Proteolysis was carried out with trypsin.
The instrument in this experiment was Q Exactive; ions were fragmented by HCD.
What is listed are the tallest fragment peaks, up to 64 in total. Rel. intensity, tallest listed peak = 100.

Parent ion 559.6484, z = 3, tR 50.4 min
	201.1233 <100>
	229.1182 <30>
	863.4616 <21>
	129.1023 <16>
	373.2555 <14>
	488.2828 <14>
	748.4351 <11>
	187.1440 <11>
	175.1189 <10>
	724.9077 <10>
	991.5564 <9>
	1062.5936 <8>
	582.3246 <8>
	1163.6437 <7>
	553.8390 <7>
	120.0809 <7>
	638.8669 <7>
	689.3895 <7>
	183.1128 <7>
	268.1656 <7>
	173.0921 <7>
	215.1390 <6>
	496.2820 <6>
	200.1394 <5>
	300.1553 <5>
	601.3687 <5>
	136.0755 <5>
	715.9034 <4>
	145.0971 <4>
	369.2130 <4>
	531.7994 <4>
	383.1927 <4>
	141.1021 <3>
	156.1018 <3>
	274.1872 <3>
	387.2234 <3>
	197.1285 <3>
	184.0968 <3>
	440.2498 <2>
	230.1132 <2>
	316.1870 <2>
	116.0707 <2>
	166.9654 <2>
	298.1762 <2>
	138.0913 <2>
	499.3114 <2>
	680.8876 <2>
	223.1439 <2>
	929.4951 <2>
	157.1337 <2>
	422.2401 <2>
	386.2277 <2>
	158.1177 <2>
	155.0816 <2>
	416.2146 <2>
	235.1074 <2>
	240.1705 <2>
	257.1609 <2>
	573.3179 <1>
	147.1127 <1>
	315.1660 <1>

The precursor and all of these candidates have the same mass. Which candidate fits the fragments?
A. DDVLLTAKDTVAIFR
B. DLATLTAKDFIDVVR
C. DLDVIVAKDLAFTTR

B, sequence DLATLTAKDFIDVVR.

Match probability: 99%
Peak identities: 201.12: a2, 229.12: b2, 863.46: y7, 373.26: y3, 488.28: y4, 748.44: y6, 187.14: int TL-28, 175.12: y1, 724.91: y13^2, 991.56: y8, 1062.59: y9, 582.32: y10^2, 1163.64: y10, 120.08: imm. F, 638.87: y11^2, 689.39: y12^2, 173.09: int AT, 215.14: int TL, 496.28: y8^2, 200.14: int AK, 300.16: b3, 601.37: y5, 715.90: y13-18^2, 145.10: int AT-28, 531.80: y9^2, 383.19: b4-18, 274.19: y2, 387.22: int ATLT, 197.13: int TL-18, 316.19: int TLT, 298.18: int TLT-18, 929.50: b9, 155.08: int AT-18, 416.21: int TAKD, 257.16: y2-17, 573.32: y10-18^2, 315.17: int AKD